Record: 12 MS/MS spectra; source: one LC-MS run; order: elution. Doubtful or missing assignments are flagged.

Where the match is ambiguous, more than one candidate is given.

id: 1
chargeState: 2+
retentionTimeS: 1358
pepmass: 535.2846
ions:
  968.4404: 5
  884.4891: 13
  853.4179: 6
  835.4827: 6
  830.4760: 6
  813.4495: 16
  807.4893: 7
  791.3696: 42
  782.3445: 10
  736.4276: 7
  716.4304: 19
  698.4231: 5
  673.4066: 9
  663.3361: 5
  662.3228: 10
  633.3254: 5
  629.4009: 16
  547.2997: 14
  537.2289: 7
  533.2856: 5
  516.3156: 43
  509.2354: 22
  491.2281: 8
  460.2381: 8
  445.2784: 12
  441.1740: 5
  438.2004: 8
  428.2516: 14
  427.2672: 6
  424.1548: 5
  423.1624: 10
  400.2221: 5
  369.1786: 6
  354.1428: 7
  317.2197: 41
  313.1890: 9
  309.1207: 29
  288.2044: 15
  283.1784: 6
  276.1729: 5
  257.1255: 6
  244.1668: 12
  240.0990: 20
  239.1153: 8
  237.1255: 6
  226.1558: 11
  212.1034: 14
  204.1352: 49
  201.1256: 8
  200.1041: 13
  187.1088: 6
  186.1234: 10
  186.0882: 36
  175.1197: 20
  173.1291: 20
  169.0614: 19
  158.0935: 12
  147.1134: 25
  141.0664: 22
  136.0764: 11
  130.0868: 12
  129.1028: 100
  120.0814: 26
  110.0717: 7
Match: ANAN(-nh3)SLAQLGK [moderate, 75%]; else other [very low, 25%]
Marked peaks:
m/z 129.1028: y1-H2O
m/z 130.0868: y1-NH3
m/z 147.1134: y1
m/z 158.0935: a2
m/z 169.0614: b2-NH3
m/z 173.1291: int. SL-CO
m/z 186.0882: b2
m/z 186.1234: y2-H2O
m/z 187.1088: y2-NH3
m/z 200.1041: int. AQ
m/z 201.1256: int. SL
m/z 204.1352: y2
m/z 239.1153: b3-H2O
m/z 240.0990: b3-NH3
m/z 257.1255: b3
m/z 313.1890: int. LAQ
m/z 317.2197: y3
m/z 354.1428: b4
m/z 369.1786: int. AN(-nh3)SL
m/z 400.2221: int. SLAQ
m/z 423.1624: b5-H2O
m/z 427.2672: y4-H2O
m/z 428.2516: y4-NH3
m/z 441.1740: b5
m/z 445.2784: y4
m/z 516.3156: y5
m/z 537.2289: b6-NH3
m/z 629.4009: y6
m/z 698.4231: y7-H2O
m/z 716.4304: y7
m/z 813.4495: y8
m/z 884.4891: y9

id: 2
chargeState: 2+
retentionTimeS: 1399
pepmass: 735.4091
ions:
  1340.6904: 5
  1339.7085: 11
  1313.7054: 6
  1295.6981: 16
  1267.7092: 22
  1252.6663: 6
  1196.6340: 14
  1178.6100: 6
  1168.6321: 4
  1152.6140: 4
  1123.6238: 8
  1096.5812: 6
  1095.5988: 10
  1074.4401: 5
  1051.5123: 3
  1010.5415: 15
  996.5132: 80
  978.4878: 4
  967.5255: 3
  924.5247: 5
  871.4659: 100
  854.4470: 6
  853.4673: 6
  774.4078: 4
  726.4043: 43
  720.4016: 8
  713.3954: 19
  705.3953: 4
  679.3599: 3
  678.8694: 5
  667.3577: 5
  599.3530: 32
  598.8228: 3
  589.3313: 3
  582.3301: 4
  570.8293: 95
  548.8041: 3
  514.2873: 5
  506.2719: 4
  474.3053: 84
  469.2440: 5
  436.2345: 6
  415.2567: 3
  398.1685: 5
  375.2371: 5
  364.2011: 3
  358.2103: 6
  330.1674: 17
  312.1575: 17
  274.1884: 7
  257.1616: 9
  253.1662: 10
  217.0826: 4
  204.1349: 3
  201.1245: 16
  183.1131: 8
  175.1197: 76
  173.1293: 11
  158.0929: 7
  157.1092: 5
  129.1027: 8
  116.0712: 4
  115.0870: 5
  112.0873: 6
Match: ISEIRPGQDVTVR [very high, 99%]
Marked peaks:
m/z 112.0873: R-NH3 immonium
m/z 157.1092: y1-H2O
m/z 158.0929: y1-NH3
m/z 173.1293: a2
m/z 175.1197: y1
m/z 183.1131: b2-H2O
m/z 201.1245: b2
m/z 217.0826: int. SE
m/z 257.1616: y2-NH3
m/z 274.1884: y2
m/z 312.1575: b3-H2O
m/z 330.1674: b3
m/z 358.2103: y3-NH3
m/z 375.2371: y3
m/z 398.1685: int. PGQD
m/z 436.2345: y8^2
m/z 474.3053: y4
m/z 514.2873: y9^2
m/z 570.8293: y10^2
m/z 582.3301: b5-NH3
m/z 589.3313: y5
m/z 598.8228: b11^2
m/z 599.3530: b5
m/z 678.8694: y12^2
m/z 726.4043: precursor-H2O^2
m/z 774.4078: y7
m/z 854.4470: y8-NH3
m/z 871.4659: y8
m/z 996.5132: b9
m/z 1010.5415: y9-NH3
m/z 1123.6238: y10-NH3
m/z 1168.6321: a11
m/z 1178.6100: b11-H2O
m/z 1196.6340: b11
m/z 1252.6663: y11-NH3
m/z 1267.7092: a12
m/z 1295.6981: b12
m/z 1339.7085: y12-NH3

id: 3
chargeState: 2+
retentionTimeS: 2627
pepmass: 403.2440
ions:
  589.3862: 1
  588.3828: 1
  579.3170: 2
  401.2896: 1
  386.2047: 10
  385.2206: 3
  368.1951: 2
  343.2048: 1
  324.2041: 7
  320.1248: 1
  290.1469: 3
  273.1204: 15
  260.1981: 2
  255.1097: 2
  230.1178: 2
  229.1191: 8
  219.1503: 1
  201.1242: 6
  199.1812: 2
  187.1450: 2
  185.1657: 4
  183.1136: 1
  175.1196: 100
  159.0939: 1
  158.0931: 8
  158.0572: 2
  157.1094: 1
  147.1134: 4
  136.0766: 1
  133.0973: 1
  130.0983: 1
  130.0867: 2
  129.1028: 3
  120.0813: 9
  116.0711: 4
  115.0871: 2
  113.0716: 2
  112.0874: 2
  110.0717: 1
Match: unidentified

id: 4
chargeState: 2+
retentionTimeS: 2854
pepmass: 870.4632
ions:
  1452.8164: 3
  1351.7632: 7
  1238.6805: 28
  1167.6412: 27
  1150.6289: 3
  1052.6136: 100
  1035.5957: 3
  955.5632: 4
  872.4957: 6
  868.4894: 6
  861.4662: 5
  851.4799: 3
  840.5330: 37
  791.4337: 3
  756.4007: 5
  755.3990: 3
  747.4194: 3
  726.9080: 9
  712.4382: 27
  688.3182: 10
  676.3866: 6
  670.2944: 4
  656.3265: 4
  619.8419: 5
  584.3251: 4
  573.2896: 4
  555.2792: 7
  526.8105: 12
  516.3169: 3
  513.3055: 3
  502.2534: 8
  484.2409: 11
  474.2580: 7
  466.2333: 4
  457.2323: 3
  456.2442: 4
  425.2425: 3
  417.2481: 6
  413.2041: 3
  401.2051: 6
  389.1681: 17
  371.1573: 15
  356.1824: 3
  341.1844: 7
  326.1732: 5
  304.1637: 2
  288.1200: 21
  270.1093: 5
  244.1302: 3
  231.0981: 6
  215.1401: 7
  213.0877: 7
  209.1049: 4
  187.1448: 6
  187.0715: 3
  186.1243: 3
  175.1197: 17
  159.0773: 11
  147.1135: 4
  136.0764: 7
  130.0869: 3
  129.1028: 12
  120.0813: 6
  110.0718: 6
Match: TGETLADPDKPVVLER [very high, 99%]
Marked peaks:
m/z 159.0773: b2
m/z 175.1197: y1
m/z 187.0715: int. GE
m/z 187.1448: int. TL-CO
m/z 213.0877: int. DP
m/z 215.1401: int. TL
m/z 231.0981: int. ET
m/z 244.1302: int. DK
m/z 270.1093: b3-H2O
m/z 288.1200: b3
m/z 304.1637: y2
m/z 341.1844: int. PDK
m/z 371.1573: b4-H2O
m/z 389.1681: b4
m/z 401.2051: int. GETL
m/z 417.2481: y3
m/z 474.2580: a5
m/z 484.2409: b5-H2O
m/z 502.2534: b5
m/z 516.3169: y4
m/z 526.8105: y9^2
m/z 555.2792: b6-H2O
m/z 573.2896: b6
m/z 584.3251: y10^2
m/z 619.8419: y11^2
m/z 676.3866: y12^2
m/z 688.3182: b7
m/z 712.4382: y6
m/z 726.9080: y13^2
m/z 791.4337: y14^2
m/z 840.5330: y7
m/z 861.4662: precursor-H2O^2
m/z 955.5632: y8
m/z 1035.5957: y9-NH3
m/z 1052.6136: y9
m/z 1167.6412: y10
m/z 1238.6805: y11
m/z 1351.7632: y12
m/z 1452.8164: y13

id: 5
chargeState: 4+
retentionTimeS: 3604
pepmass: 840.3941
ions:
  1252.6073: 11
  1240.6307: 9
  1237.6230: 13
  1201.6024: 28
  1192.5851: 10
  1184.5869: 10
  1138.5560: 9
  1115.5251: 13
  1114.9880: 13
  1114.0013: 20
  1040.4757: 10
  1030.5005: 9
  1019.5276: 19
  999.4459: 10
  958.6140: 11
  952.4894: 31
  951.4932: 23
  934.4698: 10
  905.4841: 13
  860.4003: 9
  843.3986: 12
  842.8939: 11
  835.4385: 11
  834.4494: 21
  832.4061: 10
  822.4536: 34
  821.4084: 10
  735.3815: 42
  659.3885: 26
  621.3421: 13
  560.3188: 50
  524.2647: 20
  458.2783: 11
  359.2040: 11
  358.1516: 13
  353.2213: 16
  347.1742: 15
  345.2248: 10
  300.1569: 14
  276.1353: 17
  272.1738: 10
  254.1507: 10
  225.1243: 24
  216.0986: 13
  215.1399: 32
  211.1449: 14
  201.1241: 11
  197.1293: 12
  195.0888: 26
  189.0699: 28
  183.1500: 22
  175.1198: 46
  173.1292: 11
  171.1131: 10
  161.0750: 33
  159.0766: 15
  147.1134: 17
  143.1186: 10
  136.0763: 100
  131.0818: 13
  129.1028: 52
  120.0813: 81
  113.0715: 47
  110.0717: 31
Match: unidentified

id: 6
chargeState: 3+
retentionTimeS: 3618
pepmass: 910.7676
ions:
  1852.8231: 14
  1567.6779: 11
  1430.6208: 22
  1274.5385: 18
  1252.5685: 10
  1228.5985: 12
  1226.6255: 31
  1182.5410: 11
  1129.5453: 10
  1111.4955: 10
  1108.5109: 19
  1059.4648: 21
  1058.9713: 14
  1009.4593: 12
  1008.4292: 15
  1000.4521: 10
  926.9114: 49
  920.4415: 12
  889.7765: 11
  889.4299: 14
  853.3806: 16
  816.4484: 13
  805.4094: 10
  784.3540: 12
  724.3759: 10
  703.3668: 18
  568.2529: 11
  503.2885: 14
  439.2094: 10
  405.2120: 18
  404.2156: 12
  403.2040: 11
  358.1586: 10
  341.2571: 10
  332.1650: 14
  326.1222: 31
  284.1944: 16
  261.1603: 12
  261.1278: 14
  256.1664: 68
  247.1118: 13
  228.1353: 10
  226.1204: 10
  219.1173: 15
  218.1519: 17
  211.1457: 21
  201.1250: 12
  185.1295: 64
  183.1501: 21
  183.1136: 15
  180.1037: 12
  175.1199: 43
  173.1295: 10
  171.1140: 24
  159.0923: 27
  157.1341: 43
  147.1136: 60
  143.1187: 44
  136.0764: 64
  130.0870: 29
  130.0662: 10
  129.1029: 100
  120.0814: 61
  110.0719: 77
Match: none found

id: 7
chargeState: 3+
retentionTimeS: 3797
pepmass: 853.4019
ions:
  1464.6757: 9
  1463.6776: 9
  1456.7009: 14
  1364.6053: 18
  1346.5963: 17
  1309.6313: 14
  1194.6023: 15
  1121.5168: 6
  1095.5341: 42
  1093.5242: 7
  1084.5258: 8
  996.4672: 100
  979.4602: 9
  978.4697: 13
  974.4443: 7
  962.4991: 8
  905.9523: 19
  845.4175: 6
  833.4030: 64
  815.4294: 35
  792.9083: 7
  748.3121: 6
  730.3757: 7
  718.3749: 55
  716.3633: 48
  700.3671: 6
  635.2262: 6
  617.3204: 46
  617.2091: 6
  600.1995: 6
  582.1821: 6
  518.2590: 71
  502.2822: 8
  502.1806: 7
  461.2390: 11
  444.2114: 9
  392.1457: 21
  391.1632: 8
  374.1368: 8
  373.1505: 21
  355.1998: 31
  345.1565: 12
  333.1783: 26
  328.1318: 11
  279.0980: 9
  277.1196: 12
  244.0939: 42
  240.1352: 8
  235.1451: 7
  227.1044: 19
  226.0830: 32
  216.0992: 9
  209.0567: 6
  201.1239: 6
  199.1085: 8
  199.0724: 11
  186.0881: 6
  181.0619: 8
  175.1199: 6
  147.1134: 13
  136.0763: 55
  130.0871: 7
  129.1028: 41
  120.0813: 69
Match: none found

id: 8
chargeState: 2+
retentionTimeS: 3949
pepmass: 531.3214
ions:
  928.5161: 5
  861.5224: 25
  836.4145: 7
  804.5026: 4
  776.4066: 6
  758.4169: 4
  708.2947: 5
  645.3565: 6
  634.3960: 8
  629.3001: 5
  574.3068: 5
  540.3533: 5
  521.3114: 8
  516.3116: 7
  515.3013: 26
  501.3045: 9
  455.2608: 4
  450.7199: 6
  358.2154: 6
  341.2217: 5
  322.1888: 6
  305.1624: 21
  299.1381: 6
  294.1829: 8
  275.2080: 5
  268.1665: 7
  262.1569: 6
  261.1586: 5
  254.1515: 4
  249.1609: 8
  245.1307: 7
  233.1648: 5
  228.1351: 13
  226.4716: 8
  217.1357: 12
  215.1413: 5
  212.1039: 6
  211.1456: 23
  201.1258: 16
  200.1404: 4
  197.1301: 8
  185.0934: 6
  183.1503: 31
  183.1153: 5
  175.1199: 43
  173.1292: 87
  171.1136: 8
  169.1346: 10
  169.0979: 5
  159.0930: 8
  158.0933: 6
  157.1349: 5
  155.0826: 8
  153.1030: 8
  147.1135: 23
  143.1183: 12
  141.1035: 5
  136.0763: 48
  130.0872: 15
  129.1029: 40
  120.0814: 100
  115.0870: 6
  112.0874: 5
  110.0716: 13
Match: SLGGLLGGIFK [very high, 99%]
Marked peaks:
m/z 120.0814: F immonium
m/z 129.1029: y1-H2O
m/z 130.0872: y1-NH3
m/z 147.1135: y1
m/z 173.1292: a2
m/z 183.1153: b2-H2O
m/z 201.1258: b2
m/z 228.1351: int. LGG
m/z 261.1586: y5^2
m/z 294.1829: y2
m/z 341.2217: int. LGGL
m/z 521.3114: y5
m/z 634.3960: y6
m/z 804.5026: y8
m/z 861.5224: y9

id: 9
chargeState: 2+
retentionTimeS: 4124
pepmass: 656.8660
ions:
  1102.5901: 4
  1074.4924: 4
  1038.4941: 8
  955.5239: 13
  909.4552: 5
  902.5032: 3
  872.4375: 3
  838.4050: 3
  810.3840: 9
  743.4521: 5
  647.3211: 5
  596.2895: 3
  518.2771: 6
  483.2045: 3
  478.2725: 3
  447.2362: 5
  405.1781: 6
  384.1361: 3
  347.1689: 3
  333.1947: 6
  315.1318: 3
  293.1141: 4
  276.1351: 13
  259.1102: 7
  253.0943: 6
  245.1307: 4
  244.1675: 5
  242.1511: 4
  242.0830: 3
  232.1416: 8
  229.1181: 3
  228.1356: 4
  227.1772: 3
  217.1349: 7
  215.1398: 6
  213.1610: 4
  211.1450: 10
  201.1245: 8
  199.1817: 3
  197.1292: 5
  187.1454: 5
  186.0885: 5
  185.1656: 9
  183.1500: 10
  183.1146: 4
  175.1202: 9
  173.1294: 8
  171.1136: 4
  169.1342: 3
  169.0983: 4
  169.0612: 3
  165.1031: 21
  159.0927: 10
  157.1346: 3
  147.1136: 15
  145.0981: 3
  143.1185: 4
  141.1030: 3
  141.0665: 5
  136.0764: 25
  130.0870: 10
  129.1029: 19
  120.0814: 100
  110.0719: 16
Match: LPFPDGILIN(deam)GR [low, 60%]; else other [low, 40%]
Marked peaks:
m/z 120.0814: F immonium
m/z 175.1202: y1
m/z 183.1500: a2
m/z 211.1450: b2
m/z 232.1416: y2
m/z 347.1689: y3
m/z 478.2725: y9^2
m/z 743.4521: y7
m/z 955.5239: y9
m/z 1102.5901: y10

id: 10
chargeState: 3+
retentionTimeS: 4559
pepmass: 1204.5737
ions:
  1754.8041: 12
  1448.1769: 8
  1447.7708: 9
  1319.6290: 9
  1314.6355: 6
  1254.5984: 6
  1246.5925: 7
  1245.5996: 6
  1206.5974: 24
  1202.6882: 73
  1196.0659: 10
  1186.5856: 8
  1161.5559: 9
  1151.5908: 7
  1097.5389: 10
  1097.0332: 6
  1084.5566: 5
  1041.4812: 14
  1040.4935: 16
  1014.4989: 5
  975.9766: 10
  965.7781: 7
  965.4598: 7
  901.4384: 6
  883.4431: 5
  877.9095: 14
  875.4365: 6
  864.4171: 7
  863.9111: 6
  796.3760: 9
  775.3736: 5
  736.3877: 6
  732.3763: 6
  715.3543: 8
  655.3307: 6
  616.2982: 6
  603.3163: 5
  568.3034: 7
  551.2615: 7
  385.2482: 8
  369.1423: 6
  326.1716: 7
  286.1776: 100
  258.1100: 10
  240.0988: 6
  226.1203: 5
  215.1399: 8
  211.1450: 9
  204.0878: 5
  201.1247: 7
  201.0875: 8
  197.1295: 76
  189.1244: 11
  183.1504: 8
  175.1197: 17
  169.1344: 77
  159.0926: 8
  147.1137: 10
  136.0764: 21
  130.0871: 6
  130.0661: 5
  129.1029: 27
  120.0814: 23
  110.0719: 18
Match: KLSGDDVGELHYNYYPVELESVEQEMAEVPVA selected as M+2 [very high, 98%]
Marked peaks:
m/z 110.0719: H immonium
m/z 136.0764: Y immonium
m/z 189.1244: y2
m/z 286.1776: y3
m/z 326.1716: int. PVE
m/z 385.2482: y4
m/z 568.3034: int. PVELE
m/z 616.2982: b6
m/z 655.3307: int. PVELES
m/z 715.3543: b7
m/z 796.3760: b14^2
m/z 877.9095: b15^2
m/z 901.4384: b9
m/z 975.9766: b17^2
m/z 1014.4989: b10
m/z 1040.4935: b18^2
m/z 1097.0332: b19^2
m/z 1097.5389: b19^2 13C
m/z 1151.5908: b11
m/z 1161.5559: b20^2
m/z 1196.0659: b21-H2O^2
m/z 1245.5996: b22-H2O^2
m/z 1254.5984: b22^2
m/z 1314.6355: b12
m/z 1448.1769: y25^2
m/z 1754.8041: b15

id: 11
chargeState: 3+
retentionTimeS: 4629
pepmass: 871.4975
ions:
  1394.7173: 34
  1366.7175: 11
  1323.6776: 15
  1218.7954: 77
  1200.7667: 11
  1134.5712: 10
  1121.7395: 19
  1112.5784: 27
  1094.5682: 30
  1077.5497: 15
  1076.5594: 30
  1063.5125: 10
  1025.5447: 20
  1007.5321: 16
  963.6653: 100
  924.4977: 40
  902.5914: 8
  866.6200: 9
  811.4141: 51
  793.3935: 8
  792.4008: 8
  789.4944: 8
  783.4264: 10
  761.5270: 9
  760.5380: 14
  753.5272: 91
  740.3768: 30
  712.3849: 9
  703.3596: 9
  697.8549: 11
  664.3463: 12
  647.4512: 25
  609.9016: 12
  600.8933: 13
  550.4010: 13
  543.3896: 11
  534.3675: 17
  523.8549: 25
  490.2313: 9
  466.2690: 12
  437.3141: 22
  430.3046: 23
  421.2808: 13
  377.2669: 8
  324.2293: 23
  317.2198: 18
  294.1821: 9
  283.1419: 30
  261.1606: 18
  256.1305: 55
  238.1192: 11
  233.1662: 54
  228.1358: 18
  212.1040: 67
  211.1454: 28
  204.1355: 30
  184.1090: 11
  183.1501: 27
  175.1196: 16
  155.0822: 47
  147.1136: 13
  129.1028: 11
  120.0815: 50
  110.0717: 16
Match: FINDLHALTSPNAPGTPLPLILLGK [moderate, 75%]; else other [very low, 25%]
Marked peaks:
m/z 110.0717: H immonium
m/z 120.0815: F immonium
m/z 129.1028: y1-H2O
m/z 147.1136: y1
m/z 155.0822: int. PG
m/z 183.1501: int. PL-CO
m/z 184.1090: int. PN-CO
m/z 204.1355: y2
m/z 211.1454: int. PL
m/z 212.1040: int. PN
m/z 228.1358: int. IN
m/z 233.1662: a2
m/z 238.1192: int. PGT-H2O
m/z 256.1305: int. PGT
m/z 261.1606: b2
m/z 283.1419: int. PNA
m/z 317.2198: y3
m/z 324.2293: int. LPL
m/z 377.2669: y7^2
m/z 421.2808: int. PLPL
m/z 430.3046: y4
m/z 437.3141: int. LPLI
m/z 466.2690: int. PGTPL
m/z 490.2313: b4
m/z 523.8549: y10-H2O^2
m/z 534.3675: int. PLPLI
m/z 543.3896: y5
m/z 550.4010: int. PLILL
m/z 600.8933: y12-H2O^2
m/z 609.9016: y12^2
m/z 647.4512: int. PLPLIL
m/z 697.8549: b13^2
m/z 712.3849: a6
m/z 740.3768: b6
m/z 753.5272: y7
m/z 811.4141: b7
m/z 866.6200: y8
m/z 924.4977: b8
m/z 963.6653: y9
m/z 1007.5321: b9-H2O
m/z 1025.5447: b9
m/z 1094.5682: b10-H2O
m/z 1112.5784: b10
m/z 1121.7395: y11
m/z 1200.7667: y12-H2O
m/z 1218.7954: y12
m/z 1323.6776: b12
m/z 1366.7175: a13
m/z 1394.7173: b13

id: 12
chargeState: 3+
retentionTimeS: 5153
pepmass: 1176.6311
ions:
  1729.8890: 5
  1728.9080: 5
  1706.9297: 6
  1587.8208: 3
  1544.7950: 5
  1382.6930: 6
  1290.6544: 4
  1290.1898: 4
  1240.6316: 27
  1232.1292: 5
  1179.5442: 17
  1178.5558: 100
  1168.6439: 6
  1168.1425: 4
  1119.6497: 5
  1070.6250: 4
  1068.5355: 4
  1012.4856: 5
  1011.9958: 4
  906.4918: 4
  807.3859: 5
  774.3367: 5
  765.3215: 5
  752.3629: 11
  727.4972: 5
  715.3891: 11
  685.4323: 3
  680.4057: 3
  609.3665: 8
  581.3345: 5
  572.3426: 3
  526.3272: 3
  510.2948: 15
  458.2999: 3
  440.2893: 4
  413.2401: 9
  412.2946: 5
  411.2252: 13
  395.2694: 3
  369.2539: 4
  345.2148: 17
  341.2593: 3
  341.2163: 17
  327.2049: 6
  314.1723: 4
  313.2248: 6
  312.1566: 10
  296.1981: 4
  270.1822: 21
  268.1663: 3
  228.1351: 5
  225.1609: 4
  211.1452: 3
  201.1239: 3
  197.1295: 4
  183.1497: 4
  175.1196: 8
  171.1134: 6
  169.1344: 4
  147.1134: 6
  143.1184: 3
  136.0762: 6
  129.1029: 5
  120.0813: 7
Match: VGLVAPVDVVVPPGNTGLDPSQTSFFQVLNIPTK and a sodium ion in place of a proton (+21.982 Da), position not fixed by the fragments [low, 40%]; else other [low, 60%]
Marked peaks:
m/z 120.0813: F immonium
m/z 129.1029: a2
m/z 147.1134: y1
m/z 270.1822: b3
m/z 327.2049: y3-H2O
m/z 345.2148: y3
m/z 369.2539: b4
m/z 412.2946: a5
m/z 440.2893: b5
m/z 458.2999: y4
m/z 572.3426: y5
m/z 685.4323: y6
m/z 1070.6250: b11
m/z 1544.7950: y29^2

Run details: Proteolytic enzyme: trypsin. Fragmentation was done with HCD.